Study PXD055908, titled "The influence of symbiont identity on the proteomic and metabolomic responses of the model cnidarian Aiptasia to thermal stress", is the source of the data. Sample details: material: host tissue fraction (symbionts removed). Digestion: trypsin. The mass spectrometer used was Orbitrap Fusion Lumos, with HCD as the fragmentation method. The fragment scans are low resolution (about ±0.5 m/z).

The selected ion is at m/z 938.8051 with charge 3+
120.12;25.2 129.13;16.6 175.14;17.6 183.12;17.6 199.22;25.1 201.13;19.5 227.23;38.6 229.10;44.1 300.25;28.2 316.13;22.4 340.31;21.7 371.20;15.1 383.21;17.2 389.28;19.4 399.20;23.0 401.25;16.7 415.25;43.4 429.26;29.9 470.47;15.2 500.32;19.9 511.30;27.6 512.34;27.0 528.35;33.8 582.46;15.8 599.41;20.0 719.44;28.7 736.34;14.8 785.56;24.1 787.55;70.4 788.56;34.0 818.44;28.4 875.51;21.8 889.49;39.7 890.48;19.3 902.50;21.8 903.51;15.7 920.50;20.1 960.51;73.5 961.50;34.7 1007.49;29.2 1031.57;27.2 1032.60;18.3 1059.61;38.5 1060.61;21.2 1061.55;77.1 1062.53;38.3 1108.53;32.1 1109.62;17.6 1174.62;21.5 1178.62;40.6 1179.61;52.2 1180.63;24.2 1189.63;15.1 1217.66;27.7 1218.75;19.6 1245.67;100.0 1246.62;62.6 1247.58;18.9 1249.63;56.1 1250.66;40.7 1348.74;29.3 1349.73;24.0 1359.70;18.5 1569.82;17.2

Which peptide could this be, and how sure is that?
RNLQSFEADLAPLGNEVAAVQEEASR
Certainty: 99%

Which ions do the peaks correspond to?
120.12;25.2[imm. F] 129.13;16.6[a1] 175.14;17.6[y1] 183.12;17.6[?] 199.22;25.1[?] 201.13;19.5[?] 227.23;38.6[?] 229.10;44.1[?] 300.25;28.2[b5(2+)] 316.13;22.4[y3-NH3] 340.31;21.7[?] 371.20;15.1[?] 383.21;17.2[?] 389.28;19.4[?] 399.20;23.0[?] 401.25;16.7[?] 415.25;43.4[?] 429.26;29.9[?] 470.47;15.2[?] 500.32;19.9[?] 511.30;27.6[?] 512.34;27.0[?] 528.35;33.8[?] 582.46;15.8[?] 599.41;20.0[b5] 719.44;28.7[y6] 736.34;14.8[?] 785.56;24.1[y15(2+)] 787.55;70.4[?] 788.56;34.0[?] 818.44;28.4[y7] 875.51;21.8[b7] 889.49;39.7[y8] 890.48;19.3[y8 iso1] 902.50;21.8[?] 903.51;15.7[?] 920.50;20.1[?] 960.51;73.5[y9] 961.50;34.7[y9 iso1] 1007.49;29.2[?] 1031.57;27.2[?] 1032.60;18.3[?] 1059.61;38.5[y10] 1060.61;21.2[y10 iso1] 1061.55;77.1[b9] 1062.53;38.3[b9 iso1] 1108.53;32.1[y21(2+)] 1109.62;17.6[?] 1174.62;21.5[b10] 1178.62;40.6[?] 1179.61;52.2[?] 1180.63;24.2[?] 1189.63;15.1[?] 1217.66;27.7[a11] 1218.75;19.6[?] 1245.67;100.0[b11] 1246.62;62.6[b11 iso1] 1247.58;18.9[?] 1249.63;56.1[?] 1250.66;40.7[?] 1348.74;29.3[?] 1349.73;24.0[?] 1359.70;18.5[y13] 1569.82;17.2[y15]

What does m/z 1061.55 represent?
mz=1061.55; ion=b9; description=the first 9 residues (RNLQSFEAD), charge 1+

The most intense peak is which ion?
Identity of m/z 1245.67: b11 - the first 11 residues (RNLQSFEADLA), charge 1+.

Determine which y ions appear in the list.
y1, y6, y7, y8, y9, y10, y13, y15 and y21.